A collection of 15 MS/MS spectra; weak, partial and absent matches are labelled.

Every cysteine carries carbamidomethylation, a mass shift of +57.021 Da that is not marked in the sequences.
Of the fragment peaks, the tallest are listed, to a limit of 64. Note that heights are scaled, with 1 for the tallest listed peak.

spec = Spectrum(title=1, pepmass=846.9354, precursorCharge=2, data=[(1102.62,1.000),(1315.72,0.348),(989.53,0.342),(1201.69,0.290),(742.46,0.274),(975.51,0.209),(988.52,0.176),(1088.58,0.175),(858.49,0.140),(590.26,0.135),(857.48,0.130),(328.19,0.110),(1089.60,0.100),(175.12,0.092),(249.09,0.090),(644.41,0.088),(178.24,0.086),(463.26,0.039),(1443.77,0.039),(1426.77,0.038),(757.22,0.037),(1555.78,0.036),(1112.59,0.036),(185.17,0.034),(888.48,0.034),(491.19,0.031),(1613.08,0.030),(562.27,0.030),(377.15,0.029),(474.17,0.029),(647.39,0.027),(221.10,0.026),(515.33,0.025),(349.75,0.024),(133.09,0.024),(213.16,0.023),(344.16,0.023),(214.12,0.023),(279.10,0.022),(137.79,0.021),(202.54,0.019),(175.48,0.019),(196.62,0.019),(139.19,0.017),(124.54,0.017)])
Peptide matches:
#1 M[Oxidation]TQNVLMDVQNLIR isolated at M+2 (0.99)
Assigned peaks: y8 13C = 989.53 | y6 = 742.46 | y8 = 988.52 | y7 13C = 858.49 | b5 = 590.26 | y7 = 857.48 | y1 = 175.12 | b2 = 249.09 | b4 = 491.19 | b3 = 377.15 | b4-NH3 = 474.17 | a2 = 221.10 | y4 = 515.33

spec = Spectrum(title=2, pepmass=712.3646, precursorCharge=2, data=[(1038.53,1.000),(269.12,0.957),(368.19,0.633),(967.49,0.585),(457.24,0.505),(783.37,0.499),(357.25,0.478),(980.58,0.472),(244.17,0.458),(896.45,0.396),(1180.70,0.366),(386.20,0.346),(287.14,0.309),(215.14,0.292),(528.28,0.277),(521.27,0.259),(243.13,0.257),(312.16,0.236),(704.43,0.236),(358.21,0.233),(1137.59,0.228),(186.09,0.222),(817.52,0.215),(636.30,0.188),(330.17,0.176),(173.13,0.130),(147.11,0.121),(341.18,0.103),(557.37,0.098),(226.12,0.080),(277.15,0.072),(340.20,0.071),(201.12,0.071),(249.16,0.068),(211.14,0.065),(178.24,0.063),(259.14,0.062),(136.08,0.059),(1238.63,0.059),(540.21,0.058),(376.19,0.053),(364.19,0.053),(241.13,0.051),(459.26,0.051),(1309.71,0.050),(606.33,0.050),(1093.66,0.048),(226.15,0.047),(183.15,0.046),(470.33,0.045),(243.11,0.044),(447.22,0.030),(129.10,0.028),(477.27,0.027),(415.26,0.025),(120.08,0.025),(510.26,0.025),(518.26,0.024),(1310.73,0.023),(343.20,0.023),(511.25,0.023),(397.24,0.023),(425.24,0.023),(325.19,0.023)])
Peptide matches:
#1 [Carbamyl]-AATVAALFDYNPK (0.85)
#2 something unlisted (0.15)
Assigned peaks: y9 = 1038.53 | b3-H2O = 269.12 | b4-H2O = 368.19 | y8 = 967.49 | b5 = 457.24 | y6 = 783.37 | y2 = 244.17 | y7 = 896.45 | b4 = 386.20 | b3 = 287.14 | b6 = 528.28 | y4 = 521.27 | y3 = 358.21 | y10 = 1137.59 | b2 = 186.09 | y5 = 636.30 | int TV-CO = 173.13 | y1 = 147.11 | y3-NH3 = 341.18 | y3-H2O = 340.20 | int TV = 201.12 | a3 = 259.14 | imm. Y = 136.08 | int FDYN = 540.21 | int LFD = 376.19 | y2-H2O = 226.15 | int ALFD = 447.22 | y1-H2O = 129.10 | imm. F = 120.08 | int ATVA = 343.20 | y9-NH3++ = 511.25

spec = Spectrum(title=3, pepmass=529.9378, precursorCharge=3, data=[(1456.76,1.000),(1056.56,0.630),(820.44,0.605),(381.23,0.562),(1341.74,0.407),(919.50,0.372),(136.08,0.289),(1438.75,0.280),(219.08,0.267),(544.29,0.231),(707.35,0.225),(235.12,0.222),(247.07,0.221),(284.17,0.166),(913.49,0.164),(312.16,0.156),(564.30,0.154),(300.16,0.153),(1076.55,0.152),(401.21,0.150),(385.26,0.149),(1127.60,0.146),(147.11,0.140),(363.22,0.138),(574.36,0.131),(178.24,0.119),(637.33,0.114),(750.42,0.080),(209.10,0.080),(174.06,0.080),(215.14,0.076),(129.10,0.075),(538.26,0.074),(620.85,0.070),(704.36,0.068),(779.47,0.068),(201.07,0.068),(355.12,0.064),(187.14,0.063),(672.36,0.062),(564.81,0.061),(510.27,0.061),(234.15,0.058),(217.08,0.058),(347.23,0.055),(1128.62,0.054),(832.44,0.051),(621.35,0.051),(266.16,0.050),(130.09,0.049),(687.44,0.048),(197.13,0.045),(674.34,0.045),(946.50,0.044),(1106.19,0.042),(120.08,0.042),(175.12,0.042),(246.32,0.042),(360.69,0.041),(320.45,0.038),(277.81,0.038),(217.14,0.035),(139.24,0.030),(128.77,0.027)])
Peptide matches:
#1 MDTLAHVLYYPHK (0.99)
Assigned peaks: y12 = 1456.76 | y8 = 1056.56 | y6 = 820.44 | y3 = 381.23 | y11 = 1341.74 | y7 = 919.50 | imm. Y = 136.08 | y12-H2O = 1438.75 | a2 = 219.08 | y4 = 544.29 | y5 = 707.35 | int PH = 235.12 | b2 = 247.07 | y2 = 284.17 | y9++ = 564.30 | y9 = 1127.60 | y1 = 147.11 | y3-H2O = 363.22 | int AH = 209.10 | int TL = 215.14 | y1-H2O = 129.10 | y10++ = 620.85 | int TL-CO = 187.14 | int DT = 217.08 | y2-H2O = 266.16 | y1-NH3 = 130.09 | int TL-H2O = 197.13

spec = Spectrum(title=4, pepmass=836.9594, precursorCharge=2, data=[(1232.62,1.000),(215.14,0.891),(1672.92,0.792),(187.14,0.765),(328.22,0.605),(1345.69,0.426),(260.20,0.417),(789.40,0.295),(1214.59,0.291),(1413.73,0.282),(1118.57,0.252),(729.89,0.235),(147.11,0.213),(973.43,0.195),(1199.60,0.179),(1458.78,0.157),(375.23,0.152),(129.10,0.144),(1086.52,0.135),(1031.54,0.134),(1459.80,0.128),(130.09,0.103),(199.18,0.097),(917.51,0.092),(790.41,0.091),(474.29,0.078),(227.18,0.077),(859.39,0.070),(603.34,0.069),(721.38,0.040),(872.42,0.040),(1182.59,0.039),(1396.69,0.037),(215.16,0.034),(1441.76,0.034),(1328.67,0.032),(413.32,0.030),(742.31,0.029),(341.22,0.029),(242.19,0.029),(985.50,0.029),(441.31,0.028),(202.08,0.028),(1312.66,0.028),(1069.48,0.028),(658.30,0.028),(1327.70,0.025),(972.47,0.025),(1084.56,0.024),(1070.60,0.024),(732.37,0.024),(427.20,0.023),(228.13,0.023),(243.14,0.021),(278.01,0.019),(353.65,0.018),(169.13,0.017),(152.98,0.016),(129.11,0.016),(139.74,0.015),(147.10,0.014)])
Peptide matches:
#1 TILINSNKGEEVDLK (0.99)
Assigned peaks: y11 = 1232.62 | b2 = 215.14 | precursor = 1672.92 | a2 = 187.14 | b3 = 328.22 | y12 = 1345.69 | y2 = 260.20 | y7 = 789.40 | y11-H2O = 1214.59 | b13 = 1413.73 | y10 = 1118.57 | y13++ = 729.89 | y1 = 147.11 | y13 = 1458.78 | y3 = 375.23 | y1-H2O = 129.10 | y9 = 1031.54 | y1-NH3 = 130.09 | int IL-CO = 199.18 | y8 = 917.51 | y4 = 474.29 | int IL = 227.18 | y5 = 603.34 | y13-NH3++ = 721.38 | b11-NH3 = 1182.59 | b13-NH3 = 1396.69 | y13-NH3 = 1441.76 | y12-NH3 = 1328.67 | a4 = 413.32 | int LIN = 341.22 | y2-H2O = 242.19 | b4 = 441.31 | int NS = 202.08 | y12-H2O = 1327.70 | b10 = 1070.60 | y6 = 732.37 | int IN = 228.13 | int NK = 243.14

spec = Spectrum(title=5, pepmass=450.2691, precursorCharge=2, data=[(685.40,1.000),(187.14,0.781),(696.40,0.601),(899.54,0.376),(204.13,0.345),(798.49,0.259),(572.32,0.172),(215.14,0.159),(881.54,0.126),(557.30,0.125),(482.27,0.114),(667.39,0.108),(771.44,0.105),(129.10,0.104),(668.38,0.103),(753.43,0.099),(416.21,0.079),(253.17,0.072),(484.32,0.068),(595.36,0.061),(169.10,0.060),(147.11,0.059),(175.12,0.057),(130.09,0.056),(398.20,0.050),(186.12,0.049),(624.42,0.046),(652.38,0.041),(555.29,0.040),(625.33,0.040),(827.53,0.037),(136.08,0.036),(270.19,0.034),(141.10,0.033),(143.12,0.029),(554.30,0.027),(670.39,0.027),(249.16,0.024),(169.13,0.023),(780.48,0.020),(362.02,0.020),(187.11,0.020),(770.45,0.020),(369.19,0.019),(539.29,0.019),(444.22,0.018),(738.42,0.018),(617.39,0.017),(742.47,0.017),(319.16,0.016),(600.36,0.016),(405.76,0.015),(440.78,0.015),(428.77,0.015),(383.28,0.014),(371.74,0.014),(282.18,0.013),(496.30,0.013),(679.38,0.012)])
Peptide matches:
#1 TLIRPDGK (0.99)
Assigned peaks: y6 = 685.40 | a2 = 187.14 | b6 = 696.40 | y2 = 204.13 | y7 = 798.49 | y5 = 572.32 | b2 = 215.14 | int IRPD = 482.27 | y6-H2O = 667.39 | y1-H2O = 129.10 | y6-NH3 = 668.38 | b7 = 753.43 | y4 = 416.21 | b4 = 484.32 | y1 = 147.11 | y1-NH3 = 130.09 | y4-H2O = 398.20 | y2-H2O = 186.12 | y5-NH3 = 555.29 | int IR = 270.19 | y5-H2O = 554.30 | y7-H2O = 780.48 | y2-NH3 = 187.11 | int RPD = 369.19 | y3 = 319.16 | int LIR = 383.28 | b6-NH3 = 679.38

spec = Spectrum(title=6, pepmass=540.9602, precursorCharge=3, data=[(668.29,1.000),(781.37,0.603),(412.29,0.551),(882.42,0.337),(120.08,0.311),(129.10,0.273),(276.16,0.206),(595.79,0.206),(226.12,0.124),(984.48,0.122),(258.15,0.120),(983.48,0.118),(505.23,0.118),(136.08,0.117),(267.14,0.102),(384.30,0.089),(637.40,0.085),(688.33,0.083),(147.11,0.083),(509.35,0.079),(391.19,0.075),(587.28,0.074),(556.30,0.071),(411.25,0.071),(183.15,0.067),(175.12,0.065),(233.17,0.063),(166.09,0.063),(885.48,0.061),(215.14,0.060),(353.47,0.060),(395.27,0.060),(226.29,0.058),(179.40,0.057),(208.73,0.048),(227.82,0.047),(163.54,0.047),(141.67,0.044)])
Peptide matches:
#1 KLAVPQTTIYNDEK isolated at M+1 (0.99)
Assigned peaks: y5 = 668.29 | y6 = 781.37 | b4 = 412.29 | y7 = 882.42 | y1-H2O = 129.10 | y2 = 276.16 | y10-H2O++ = 595.79 | int PQ = 226.12 | y8 13C = 984.48 | y2-H2O = 258.15 | y8 = 983.48 | y4 = 505.23 | imm. Y = 136.08 | a4 = 384.30 | b6 = 637.40 | y1 = 147.11 | b5 = 509.35 | y6++ = 391.19 | b8-H2O++ = 411.25 | int TI = 215.14 | b4-NH3 = 395.27

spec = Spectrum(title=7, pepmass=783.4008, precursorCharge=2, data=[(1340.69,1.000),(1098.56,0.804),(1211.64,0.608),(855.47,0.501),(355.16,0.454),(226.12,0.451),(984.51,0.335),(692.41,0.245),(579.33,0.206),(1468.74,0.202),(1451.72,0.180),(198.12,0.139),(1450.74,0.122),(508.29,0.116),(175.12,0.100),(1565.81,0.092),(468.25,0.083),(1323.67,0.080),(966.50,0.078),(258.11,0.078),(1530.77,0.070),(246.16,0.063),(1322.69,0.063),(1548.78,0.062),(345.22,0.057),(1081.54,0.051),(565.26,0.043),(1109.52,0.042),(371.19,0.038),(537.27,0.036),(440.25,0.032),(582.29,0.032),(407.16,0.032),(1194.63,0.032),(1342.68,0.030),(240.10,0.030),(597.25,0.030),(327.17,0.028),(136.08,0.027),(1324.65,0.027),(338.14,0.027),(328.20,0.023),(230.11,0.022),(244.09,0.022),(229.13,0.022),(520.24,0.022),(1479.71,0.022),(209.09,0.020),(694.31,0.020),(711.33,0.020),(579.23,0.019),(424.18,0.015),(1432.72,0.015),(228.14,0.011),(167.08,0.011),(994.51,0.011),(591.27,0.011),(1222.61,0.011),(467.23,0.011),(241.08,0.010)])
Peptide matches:
#1 PQELNEYLAYVAR (0.99)
Assigned peaks: y11 = 1340.69 | y9 = 1098.56 | y10 = 1211.64 | y7 = 855.47 | b3 = 355.16 | b2 = 226.12 | y8 = 984.51 | y6 = 692.41 | y5 = 579.33 | y12 = 1468.74 | y12-NH3 = 1451.72 | a2 = 198.12 | y12-H2O = 1450.74 | y4 = 508.29 | y1 = 175.12 | precursor = 1565.81 | b4 = 468.25 | y11-NH3 = 1323.67 | y8-H2O = 966.50 | int QE = 258.11 | y2 = 246.16 | y11-H2O = 1322.69 | y3 = 345.22 | b5-NH3 = 565.26 | int QEL = 371.19 | a4 = 440.25 | b5 = 582.29 | int NEY = 407.16 | y10-NH3 = 1194.63 | int QE-H2O = 240.10 | a3 = 327.17 | imm. Y = 136.08 | b3-NH3 = 338.14 | y3-NH3 = 328.20 | int QE-CO = 230.11 | int NE = 244.09 | y2-NH3 = 229.13 | int LNEY = 520.24 | b2-NH3 = 209.09 | b6-NH3 = 694.31 | b6 = 711.33 | int LN = 228.14

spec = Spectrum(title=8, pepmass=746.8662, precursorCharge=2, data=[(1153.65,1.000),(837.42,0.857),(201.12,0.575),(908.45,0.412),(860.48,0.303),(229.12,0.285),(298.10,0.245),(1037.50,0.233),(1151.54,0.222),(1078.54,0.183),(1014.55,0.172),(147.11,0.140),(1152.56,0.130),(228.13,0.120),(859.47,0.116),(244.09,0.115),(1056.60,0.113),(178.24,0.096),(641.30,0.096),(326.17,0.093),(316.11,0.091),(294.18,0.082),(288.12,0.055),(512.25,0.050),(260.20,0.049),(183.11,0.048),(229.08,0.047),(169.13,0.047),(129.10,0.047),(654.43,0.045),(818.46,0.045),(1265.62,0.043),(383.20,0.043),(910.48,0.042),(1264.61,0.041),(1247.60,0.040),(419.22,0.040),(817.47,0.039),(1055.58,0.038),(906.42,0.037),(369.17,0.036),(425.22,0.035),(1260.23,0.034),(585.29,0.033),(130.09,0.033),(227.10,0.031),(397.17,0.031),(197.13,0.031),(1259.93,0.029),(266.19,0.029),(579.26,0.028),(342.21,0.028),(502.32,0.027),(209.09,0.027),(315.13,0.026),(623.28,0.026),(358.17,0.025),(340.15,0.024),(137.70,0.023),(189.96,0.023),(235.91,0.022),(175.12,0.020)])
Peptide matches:
#1 DILNEAPVESFMK (0.90)
Assigned peaks: y7 = 837.42 | a2 = 201.12 | y8 = 908.45 | b2 = 229.12 | y9 = 1037.50 | y10 = 1151.54 | y1 = 147.11 | int LN = 228.13 | int NE = 244.09 | y5 = 641.30 | int PVE = 326.17 | y4 = 512.25 | int PV-CO = 169.13 | y1-H2O = 129.10 | y11-NH3 = 1247.60 | y3 = 425.22 | b5 = 585.29 | y1-NH3 = 130.09 | int PV = 197.13 | b3 = 342.21

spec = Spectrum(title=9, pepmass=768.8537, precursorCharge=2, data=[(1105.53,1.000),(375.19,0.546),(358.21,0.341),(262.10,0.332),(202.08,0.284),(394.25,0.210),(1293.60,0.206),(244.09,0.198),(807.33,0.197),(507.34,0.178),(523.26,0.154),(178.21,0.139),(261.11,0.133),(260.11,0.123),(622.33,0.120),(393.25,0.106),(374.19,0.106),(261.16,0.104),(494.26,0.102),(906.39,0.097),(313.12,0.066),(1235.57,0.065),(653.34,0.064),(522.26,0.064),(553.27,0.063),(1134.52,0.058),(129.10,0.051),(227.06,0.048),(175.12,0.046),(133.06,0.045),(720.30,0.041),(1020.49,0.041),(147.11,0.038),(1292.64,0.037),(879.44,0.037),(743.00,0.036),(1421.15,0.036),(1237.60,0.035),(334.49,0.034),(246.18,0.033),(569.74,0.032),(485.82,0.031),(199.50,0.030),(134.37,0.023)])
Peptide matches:
#1 SNVTDLVSSCDPGGK isolated at M+1 (0.99)
Assigned peaks: y4 = 358.21 | b2 = 202.08 | y8 = 807.33 | y3 = 261.16 | y9 = 906.39 | y12 = 1235.57 | y11 = 1134.52 | y1-H2O = 129.10 | y7 = 720.30 | y1 = 147.11

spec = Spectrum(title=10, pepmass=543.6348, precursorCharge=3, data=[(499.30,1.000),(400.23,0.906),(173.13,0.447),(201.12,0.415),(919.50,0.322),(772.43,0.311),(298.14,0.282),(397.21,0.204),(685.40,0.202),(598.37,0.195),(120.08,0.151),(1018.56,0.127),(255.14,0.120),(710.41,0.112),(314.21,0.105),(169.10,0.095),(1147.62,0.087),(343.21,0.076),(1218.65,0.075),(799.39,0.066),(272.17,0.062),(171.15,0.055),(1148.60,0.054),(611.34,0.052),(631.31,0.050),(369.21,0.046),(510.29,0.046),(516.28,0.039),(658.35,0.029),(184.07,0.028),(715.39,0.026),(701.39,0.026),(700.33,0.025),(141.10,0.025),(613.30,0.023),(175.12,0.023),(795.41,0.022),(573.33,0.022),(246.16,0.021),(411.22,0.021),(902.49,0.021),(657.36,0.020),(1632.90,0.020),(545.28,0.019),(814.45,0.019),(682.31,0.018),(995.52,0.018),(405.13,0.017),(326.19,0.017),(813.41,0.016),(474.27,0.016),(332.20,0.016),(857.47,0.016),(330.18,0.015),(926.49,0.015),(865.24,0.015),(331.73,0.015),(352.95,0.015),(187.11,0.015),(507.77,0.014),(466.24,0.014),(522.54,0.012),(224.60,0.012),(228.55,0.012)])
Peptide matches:
#1 SILPAEVFSSVVGAPR (0.90)
Assigned peaks: y5 = 499.30 | y4 = 400.23 | a2 = 173.13 | b2 = 201.12 | y9 = 919.50 | y8 = 772.43 | int PAE = 298.14 | int PAEV = 397.21 | y7 = 685.40 | y6 = 598.37 | imm. F = 120.08 | y10 = 1018.56 | y2-NH3 = 255.14 | b7 = 710.41 | b3 = 314.21 | int PA = 169.10 | y11 = 1147.62 | y3 = 343.21 | y12 = 1218.65 | y2 = 272.17 | b6 = 611.34 | y13++ = 658.35 | int PA-CO = 141.10 | y1 = 175.12 | int LPAE = 411.22 | y3-NH3 = 326.19 | b8 = 857.47 | b9-H2O = 926.49 | int SV = 187.11

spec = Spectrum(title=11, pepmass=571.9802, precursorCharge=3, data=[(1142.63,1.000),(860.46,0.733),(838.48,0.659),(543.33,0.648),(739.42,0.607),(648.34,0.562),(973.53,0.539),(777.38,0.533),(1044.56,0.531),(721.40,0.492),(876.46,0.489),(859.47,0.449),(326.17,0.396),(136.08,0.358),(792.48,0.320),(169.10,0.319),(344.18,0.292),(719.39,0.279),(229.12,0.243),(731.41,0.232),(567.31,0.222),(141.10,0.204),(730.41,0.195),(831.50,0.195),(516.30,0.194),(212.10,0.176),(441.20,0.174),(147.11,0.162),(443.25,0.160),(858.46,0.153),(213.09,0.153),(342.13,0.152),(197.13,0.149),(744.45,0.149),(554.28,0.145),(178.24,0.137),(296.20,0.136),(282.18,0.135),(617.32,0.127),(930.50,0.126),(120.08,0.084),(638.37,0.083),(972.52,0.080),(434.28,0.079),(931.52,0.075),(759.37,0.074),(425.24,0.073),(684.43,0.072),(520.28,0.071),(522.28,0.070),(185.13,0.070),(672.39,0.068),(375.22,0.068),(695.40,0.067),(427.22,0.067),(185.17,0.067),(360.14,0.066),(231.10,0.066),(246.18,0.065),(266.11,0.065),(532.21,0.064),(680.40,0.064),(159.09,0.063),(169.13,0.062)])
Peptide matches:
#1 HPTAIQAYFLPVVEK isolated at M+1 (0.35)
#2 something unlisted (0.65)
Assigned peaks: b6 = 648.34 | imm. Y = 136.08 | b7 = 719.39 | y13-NH3++ = 731.41 | y7 = 831.50 | y1 = 147.11 | imm. F = 120.08 | y6 = 684.43 | b5 = 520.28 | y3 = 375.22

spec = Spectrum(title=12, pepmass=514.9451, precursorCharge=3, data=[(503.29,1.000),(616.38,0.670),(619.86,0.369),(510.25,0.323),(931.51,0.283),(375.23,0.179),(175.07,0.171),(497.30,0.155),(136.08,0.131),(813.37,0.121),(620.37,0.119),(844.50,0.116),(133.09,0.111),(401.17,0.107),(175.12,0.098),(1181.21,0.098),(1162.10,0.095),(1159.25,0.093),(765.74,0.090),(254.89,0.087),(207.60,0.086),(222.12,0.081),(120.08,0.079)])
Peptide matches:
#1 SSEPPLSDLLQSLR isolated at M+1 (0.99)
Assigned peaks: y4 = 503.29 | y5 = 616.38 | y11++ = 619.86 | int PPLSD = 510.25 | y8 = 931.51 | y3 = 375.23 | b2 = 175.07 | b8 = 813.37 | y7 = 844.50 | b4 = 401.17 | y1 = 175.12

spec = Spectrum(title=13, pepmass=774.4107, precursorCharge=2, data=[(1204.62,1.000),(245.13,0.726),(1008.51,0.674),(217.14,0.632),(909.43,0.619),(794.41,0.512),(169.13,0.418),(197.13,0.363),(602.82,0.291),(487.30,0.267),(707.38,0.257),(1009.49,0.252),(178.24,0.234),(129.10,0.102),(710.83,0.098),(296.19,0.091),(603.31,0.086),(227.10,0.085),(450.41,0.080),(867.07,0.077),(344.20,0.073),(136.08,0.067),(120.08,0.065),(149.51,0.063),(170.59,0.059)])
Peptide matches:
#1 MLVPVVN[Deamidated]SPNSVYK (0.90)
Assigned peaks: y11 = 1204.62 | b2 = 245.13 | y9 = 1008.51 | a2 = 217.14 | y8 = 909.43 | y7 = 794.41 | int VP-CO = 169.13 | int VP = 197.13 | y11++ = 602.82 | y6 = 707.38 | y1-H2O = 129.10 | b3 = 344.20 | imm. Y = 136.08

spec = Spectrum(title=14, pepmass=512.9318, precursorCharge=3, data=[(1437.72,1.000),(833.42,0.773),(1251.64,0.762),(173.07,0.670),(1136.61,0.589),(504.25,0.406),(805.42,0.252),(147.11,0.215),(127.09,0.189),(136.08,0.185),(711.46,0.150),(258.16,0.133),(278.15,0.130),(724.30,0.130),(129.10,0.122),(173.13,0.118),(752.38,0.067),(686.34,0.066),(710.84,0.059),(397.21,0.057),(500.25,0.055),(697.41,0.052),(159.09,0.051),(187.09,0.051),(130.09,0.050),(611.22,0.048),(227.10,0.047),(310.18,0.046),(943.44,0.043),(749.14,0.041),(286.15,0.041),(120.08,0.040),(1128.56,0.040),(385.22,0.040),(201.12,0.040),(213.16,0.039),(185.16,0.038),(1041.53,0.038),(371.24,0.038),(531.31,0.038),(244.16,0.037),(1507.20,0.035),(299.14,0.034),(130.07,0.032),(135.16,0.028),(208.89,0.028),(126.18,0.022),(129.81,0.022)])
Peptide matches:
#1 VWDIRN[Deamidated]NQISYK (0.45)
#2 VWDIRN[Deamidated]NQLSYK (0.45)
#3 VWDIRNN[Deamidated]QISYK (0.10)
Assigned peaks under the best match: y11 = 1437.72 | y10 = 1251.64 | y9 = 1136.61 | y1 = 147.11 | imm. Y = 136.08 | a2 = 258.16 | y1-H2O = 129.10 | int IS-CO = 173.13 | y6 = 752.38 | y11-NH3++ = 710.84 | y3 = 397.21 | int DIRN[Deamidated] = 500.25 | imm. W = 159.09 | y1-NH3 = 130.09 | y2 = 310.18 | b2 = 286.15 | int DIR = 385.22 | int IS = 201.12

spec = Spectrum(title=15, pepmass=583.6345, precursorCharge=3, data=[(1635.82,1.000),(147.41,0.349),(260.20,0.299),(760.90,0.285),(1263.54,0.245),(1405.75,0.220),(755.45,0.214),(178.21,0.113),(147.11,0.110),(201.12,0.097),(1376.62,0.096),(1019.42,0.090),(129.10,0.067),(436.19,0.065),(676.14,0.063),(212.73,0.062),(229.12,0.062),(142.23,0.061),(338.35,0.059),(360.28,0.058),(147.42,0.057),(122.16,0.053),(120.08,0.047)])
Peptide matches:
#1 LN[Deamidated]DDRPYAADMLILK (0.95)
Assigned peaks: y14 = 1635.82 | y2 = 260.20 | y13++ = 760.90 | b11 = 1263.54 | y12 = 1405.75 | y1 = 147.11 | a2 = 201.12 | b12 = 1376.62 | y1-H2O = 129.10 | b2 = 229.12

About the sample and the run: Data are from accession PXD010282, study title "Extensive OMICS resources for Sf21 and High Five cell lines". Species in the dataset: Spodoptera frugiperda and Trichoplusia ni. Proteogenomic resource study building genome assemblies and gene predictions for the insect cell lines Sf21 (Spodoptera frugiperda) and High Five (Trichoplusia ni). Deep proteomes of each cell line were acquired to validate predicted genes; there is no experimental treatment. Peptides were produced with trypsin as the protease. Peaks come from MaxQuant's processed lists, in which most multiply charged fragments are given as 1+.